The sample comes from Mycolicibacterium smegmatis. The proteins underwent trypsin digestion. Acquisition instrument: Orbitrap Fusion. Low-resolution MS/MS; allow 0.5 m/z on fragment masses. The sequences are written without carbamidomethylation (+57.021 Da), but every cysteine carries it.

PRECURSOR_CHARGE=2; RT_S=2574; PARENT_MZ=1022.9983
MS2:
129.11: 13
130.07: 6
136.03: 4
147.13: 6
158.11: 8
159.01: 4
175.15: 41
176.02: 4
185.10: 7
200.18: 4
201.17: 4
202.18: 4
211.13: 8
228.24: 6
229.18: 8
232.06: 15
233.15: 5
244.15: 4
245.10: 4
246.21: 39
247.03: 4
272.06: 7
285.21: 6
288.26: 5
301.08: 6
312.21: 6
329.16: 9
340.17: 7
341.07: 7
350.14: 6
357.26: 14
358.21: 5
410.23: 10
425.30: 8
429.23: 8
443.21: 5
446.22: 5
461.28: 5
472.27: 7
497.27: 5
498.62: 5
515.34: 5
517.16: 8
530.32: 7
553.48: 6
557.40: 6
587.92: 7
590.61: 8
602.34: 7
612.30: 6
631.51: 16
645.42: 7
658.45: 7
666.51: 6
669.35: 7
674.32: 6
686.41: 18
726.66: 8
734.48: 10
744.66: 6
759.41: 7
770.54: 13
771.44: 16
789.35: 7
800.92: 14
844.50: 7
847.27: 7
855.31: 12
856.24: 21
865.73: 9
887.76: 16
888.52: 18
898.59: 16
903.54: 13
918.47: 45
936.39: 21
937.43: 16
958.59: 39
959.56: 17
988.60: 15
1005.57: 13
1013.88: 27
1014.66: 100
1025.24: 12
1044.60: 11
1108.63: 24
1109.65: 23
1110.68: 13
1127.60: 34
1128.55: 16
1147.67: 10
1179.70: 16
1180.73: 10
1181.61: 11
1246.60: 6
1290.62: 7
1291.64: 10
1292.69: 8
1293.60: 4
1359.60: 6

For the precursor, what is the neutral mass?
With 1.00728 as the proton mass, (m/z − 1.00728) × 2 = 2043.982 Da.

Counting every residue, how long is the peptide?
20 residues long.

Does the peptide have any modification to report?
No modification to report.

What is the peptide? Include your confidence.
RAEISELVGGDASENAAEAR (0.99)

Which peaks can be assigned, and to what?
- 175.15: y1
- 246.21: y2
- 446.22: y4
- 631.51: y6
- 918.47: y9
- 1147.67: y12
- 1246.60: y13
- 357.26: b3
- 557.40: b5
- 686.41: b6
- 898.59: b8
- 1127.60: b11
- 158.11: y1-17
- 229.18: y2-17
- 429.23: y4-17
- 211.13: b2-17
- 340.17: b3-17
- 669.35: b6-17
- 1181.61: b12-17
- 129.11: a1
- 200.18: a2
- 329.16: a3
- 658.45: a6
- 771.44: a7
- 517.16: y10(2+) or y5
- 1013.88: precursor-18(2+)
- 1128.55: b11 13C